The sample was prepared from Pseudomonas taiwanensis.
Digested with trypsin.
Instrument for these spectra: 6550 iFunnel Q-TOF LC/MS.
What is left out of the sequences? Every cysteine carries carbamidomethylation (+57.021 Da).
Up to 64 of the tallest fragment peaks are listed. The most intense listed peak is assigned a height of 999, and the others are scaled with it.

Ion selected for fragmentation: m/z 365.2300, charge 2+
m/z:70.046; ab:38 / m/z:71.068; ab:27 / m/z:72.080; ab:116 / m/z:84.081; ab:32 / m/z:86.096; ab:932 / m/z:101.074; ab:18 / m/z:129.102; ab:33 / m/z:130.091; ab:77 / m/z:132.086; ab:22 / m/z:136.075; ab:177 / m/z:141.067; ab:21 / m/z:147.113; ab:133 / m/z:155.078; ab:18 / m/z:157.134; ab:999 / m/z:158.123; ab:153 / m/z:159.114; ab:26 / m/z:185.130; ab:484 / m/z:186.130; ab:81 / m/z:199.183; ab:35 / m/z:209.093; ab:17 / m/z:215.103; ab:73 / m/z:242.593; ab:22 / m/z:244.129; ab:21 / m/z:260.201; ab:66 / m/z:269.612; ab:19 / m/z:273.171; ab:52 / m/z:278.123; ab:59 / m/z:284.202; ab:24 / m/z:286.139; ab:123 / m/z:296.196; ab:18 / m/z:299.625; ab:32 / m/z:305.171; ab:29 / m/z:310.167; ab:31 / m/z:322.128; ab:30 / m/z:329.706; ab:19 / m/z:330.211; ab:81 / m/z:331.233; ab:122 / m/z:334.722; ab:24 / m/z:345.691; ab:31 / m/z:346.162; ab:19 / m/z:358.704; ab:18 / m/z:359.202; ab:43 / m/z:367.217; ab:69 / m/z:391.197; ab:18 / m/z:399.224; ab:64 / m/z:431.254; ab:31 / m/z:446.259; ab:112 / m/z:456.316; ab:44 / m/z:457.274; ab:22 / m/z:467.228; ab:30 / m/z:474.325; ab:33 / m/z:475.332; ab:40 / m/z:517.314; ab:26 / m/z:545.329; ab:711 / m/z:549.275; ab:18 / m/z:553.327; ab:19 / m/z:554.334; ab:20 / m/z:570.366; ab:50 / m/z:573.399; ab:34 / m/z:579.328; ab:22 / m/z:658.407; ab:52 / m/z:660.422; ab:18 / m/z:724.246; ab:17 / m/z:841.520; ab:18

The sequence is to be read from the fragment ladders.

The neutral mass of the precursor (m/z 365.2300, 2+) is 728.445 Da.

y series, C-terminal end first, starting from the mass of water plus a proton (19.018):
y1 147.113: +128.095 = K
y2 260.201: +113.088 = L/I
y3 331.233: +71.032 = A
y4 446.259: +115.026 = D
y5 545.329: +99.070 = V
y6 658.407: +113.078 = L/I
Last y ion to whole peptide (MH+): 71.05 = A

The b ions, taken from the N-terminus, build up from a proton (1.007):
b2 185.130: +184.123 = possibly A + L/I (order not shown)
b3 284.202: +99.072 = V
b4 399.224: +115.022 = D
Last b ion to whole peptide (MH+, less water): 312.22 = a gap consistent with R + R

The spectrum matches AIVDAIK, whose calculated mass is 728.443 Da. Caveat: nothing in these steps tells L from I.

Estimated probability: 90%
Fragment assignments:
mz,ion
147.11,y1
260.20,y2
331.23,y3
446.26,y4
545.33,y5
273.17,y5^2+
658.41,y6
329.71,y6^2+
185.13,b2
284.20,b3
399.22,b4
129.10,y1-H2O
157.13,a2
215.10,int VD
286.14,int VDA
72.08,Imm-V
84.08,Imm-K-NH3
86.10,Imm-L/I